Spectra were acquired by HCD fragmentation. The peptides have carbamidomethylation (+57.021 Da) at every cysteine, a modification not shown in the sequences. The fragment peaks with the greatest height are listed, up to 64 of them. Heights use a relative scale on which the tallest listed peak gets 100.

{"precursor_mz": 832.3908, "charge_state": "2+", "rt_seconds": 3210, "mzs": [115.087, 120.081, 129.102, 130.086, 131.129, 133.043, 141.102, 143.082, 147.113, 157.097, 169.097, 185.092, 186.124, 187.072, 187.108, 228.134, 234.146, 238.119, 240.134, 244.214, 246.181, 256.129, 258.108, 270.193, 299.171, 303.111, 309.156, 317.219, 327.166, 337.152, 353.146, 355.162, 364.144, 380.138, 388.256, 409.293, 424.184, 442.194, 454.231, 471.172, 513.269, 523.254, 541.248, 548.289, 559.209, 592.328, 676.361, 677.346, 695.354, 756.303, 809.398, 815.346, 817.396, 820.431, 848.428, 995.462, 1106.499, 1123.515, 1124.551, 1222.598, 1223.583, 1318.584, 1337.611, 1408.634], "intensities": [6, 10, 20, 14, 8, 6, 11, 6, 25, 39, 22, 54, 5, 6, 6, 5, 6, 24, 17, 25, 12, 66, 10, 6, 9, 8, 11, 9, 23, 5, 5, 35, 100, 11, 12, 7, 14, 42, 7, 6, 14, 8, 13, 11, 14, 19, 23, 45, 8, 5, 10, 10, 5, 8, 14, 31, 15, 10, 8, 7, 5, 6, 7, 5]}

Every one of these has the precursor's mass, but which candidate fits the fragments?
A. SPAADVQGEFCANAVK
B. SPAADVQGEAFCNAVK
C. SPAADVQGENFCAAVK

SPAADVQGENFCAAVK (C). Matched b and y ions by option: 13 for A, 13 for B and 15 for C.

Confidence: almost certain, 99%
Peak annotations: 147.11 y1 +K, 246.18 y2 +V, 317.22 y3 +A, 388.26 y4 +A, 548.29 y5 +C, 695.35 y6 +F, 809.40 y7 +N, 995.46 y9 +GE, 1123.52 y10 +Q, 1222.60 y11 +V, 1337.61 y12 +D, 185.09 b2 +SP, 256.13 b3 +A, 327.17 b4 +A, 442.19 b5 +D, 129.10 y1-H2O, 130.09 y1-NH3, 1106.50 y10-NH3, 238.12 b3-H2O, 309.16 b4-H2O, 424.18 b5-H2O, 523.25 b6-H2O, 157.10 a2, 228.13 a3, 299.17 a4, 115.09 int(AA-CO), 141.10 int(PA-CO), 143.08 int(AA), 169.10 int(PA), 187.07 int(AD), 240.13 int(PAA), 258.11 int(AAD), 303.11 int(CAA), 355.16 int(PAAD), 454.23 int(PAADV), 120.08 Imm-F, 133.04 Imm-C(cam)